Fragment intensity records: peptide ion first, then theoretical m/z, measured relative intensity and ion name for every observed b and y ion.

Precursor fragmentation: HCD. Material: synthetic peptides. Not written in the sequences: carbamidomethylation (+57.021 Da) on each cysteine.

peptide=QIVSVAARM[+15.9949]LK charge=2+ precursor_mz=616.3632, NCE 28
147.113 24 y1
242.150 49 b2
260.197 4 y2
341.218 17 b3
407.232 4 y3
428.250 8 b4
446.258 11 y8²⁺
486.768 3 b9²⁺
495.792 26 y9²⁺
543.310 9 b10²⁺
552.334 15 y10²⁺
563.333 6 y4
598.356 14 b6
634.370 16 y5
705.408 48 y6
804.476 19 y7
891.508 80 y8
990.576 100 y9
1085.614 15 b10

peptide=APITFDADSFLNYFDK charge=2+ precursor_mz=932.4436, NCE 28
147.113 21 y1
169.097 100 b2
262.140 22 y2
282.181 46 b3
383.229 43 b4
409.208 30 y3
530.297 13 b5
572.271 19 y4
645.324 23 b6
686.314 23 y5
716.361 14 b7
799.398 21 y6
831.388 17 b8
896.925 43 y15²⁺
946.467 18 y7
1033.499 27 y8
1148.526 34 y9
1219.563 34 y10
1334.590 59 y11
1481.658 47 y12
1582.706 70 y13
1695.790 14 y14

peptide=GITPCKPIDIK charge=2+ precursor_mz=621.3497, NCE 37
147.113 72 y1
171.113 85 b2
260.197 100 y2
272.160 19 b3
375.224 19 y3
437.247 8 y7²⁺
485.773 38 y8²⁺
488.308 5 y4
536.297 7 y9²⁺
585.361 98 y5
713.456 29 y6
873.486 23 y7
970.539 58 y8
982.503 11 b9
1071.587 10 y9

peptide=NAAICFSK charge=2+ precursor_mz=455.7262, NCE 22
147.113 3 y1
186.087 66 b2
234.145 4 y2
257.124 28 b3
271.126 1 y4²⁺
327.668 6 y5²⁺
363.186 3 y6²⁺
370.208 4 b4
381.213 7 y3
398.705 7 y7²⁺
530.239 1 b5
541.244 34 y4
654.328 52 y5
677.308 1 b6
725.365 100 y6
764.340 1 b7
796.402 9 y7

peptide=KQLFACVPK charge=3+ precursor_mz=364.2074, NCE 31
147.113 41 y1
244.166 100 y2
257.161 10 b2
343.234 12 y3
361.189 6 y6²⁺
370.245 32 b3
503.265 18 y4
517.313 23 b4
574.302 15 y5
588.350 14 b5
721.370 9 y6
748.381 3 b6

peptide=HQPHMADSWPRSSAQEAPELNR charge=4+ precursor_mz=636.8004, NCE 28
175.119 3 y1
250.622 8 b4²⁺
266.125 18 b2
289.162 2 y2
314.674 47 y5²⁺
316.142 10 b5²⁺
350.193 6 y6²⁺
351.661 6 b6²⁺
402.246 7 y3
409.174 9 b7²⁺
452.690 6 b8²⁺
500.236 11 b4
514.262 1 y9²⁺
530.241 3 b14³⁺
531.289 8 y4
545.730 5 b9²⁺
572.927 18 b15³⁺
615.941 35 b16³⁺
628.341 100 y5
639.620 8 b17³⁺
699.378 11 y6
727.871 17 y13²⁺
728.008 1 y19³⁺
759.339 1 b13²⁺
760.359 4 y20³⁺
794.857 10 b14²⁺
817.341 2 b7
820.911 2 y14²⁺
828.421 8 y7
858.887 19 b15²⁺
864.427 6 y15²⁺
904.373 3 b8
921.940 10 y16²⁺
923.408 22 b16²⁺
957.459 12 y17²⁺
958.926 11 b17²⁺
1022.979 2 y18²⁺

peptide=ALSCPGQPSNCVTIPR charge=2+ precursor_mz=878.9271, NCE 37
175.119 4 y1
185.128 16 b2
272.172 26 y2
385.256 5 y3
432.191 2 b4
486.303 7 y4
522.269 4 y9²⁺
585.372 4 y5
663.335 4 y12²⁺
714.324 1 b7
745.403 5 y6
859.445 4 y7
946.477 6 y8
1043.530 100 y9
1171.589 5 y10
1228.610 9 y11
1325.663 42 y12
1485.682 2 b14
1485.694 2 y13
1572.726 1 y14

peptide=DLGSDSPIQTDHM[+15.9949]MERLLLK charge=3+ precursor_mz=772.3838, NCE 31
147.113 17 y1
229.118 77 b2
260.197 10 y2
286.140 31 b3
373.172 12 b4
373.281 4 y3
488.199 5 b5
575.231 6 b6
593.825 11 y9²⁺
651.339 4 y10²⁺
701.863 9 y11²⁺
765.892 19 y12²⁺
822.434 3 y13²⁺
870.960 70 y14²⁺
914.476 44 y15²⁺
971.990 33 y16²⁺
1015.506 20 y17²⁺
1044.017 100 y18²⁺
1049.585 4 y8
1186.644 8 y9
1301.670 5 y10
1402.718 5 y11

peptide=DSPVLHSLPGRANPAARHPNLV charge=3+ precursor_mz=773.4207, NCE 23
300.119 3 b3
399.187 14 b4
512.271 15 b5
580.315 2 b11²⁺
580.320 2 y11²⁺
649.330 14 b6
672.855 10 b13²⁺
735.408 100 y14²⁺
736.362 6 b7
791.950 16 y15²⁺
835.466 58 y16²⁺
849.446 4 b8
903.995 69 y17²⁺
938.998 3 b18²⁺
960.537 15 y18²⁺
1010.072 5 y19²⁺

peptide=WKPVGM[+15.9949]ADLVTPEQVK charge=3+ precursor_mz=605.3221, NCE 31
147.113 7 y1
158.094 1 b2²⁺
246.181 4 y2
300.671 29 y5²⁺
315.182 13 b2
351.195 13 y6²⁺
358.183 3 b6²⁺
374.240 11 y3
393.702 2 b7²⁺
412.234 1 b3
451.215 21 b8²⁺
503.282 9 y4
507.758 5 b9²⁺
511.303 2 b4
568.324 2 b5
600.335 100 y5
701.383 97 y6
750.392 5 y14²⁺
786.397 2 b7
800.451 42 y7
901.424 22 b8
913.535 12 y8
1014.508 17 b9
1028.562 6 y9
1099.599 3 y10
1303.656 1 y12

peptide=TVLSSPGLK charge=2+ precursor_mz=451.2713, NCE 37
147.113 20 y1
201.123 46 b2
260.197 12 y2
317.218 12 y3
414.271 100 y4
501.303 25 y5
588.335 32 y6
701.419 66 y7

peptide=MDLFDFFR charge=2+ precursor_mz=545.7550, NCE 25
175.119 5 y1
247.075 98 b2
322.187 7 y2
360.159 43 b3
366.179 1 y5²⁺
422.721 12 y6²⁺
469.256 23 y3
480.235 2 y7²⁺
507.227 3 b4
584.283 76 y4
622.254 3 b5
731.351 100 y5
769.323 1 b6
844.435 72 y6
916.391 1 b7
959.462 58 y7